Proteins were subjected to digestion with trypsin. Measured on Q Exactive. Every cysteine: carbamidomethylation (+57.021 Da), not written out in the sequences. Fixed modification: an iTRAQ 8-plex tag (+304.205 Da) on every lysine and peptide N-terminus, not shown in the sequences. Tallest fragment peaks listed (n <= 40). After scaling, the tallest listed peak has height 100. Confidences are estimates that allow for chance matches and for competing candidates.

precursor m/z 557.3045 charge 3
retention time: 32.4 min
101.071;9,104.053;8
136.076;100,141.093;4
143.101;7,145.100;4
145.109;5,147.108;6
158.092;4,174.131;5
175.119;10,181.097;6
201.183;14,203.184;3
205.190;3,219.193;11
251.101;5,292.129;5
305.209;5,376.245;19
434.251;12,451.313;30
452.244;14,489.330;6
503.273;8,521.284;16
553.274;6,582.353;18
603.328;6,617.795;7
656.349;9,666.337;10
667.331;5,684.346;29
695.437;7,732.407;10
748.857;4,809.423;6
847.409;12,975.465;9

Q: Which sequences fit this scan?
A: ESYYQLMK (prob. 99%)

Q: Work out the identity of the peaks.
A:
y1 451.313
y2 582.353
y3 695.437
b1 434.251
b2 521.284
b3 684.346
b4 847.409
b5 975.465
b2-H2O 503.273
b3-H2O 666.337
a3 656.349
internal SY 251.101
internal YQ 292.129
imm(Q) 101.071
imm(M) 104.053
imm(Y) 136.076
tag ion 305.209

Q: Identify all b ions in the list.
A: b1, b2, b3, b4 and b5.

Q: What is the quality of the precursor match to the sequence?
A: Error in ppm: -5.4 (calculated m/z 557.3075).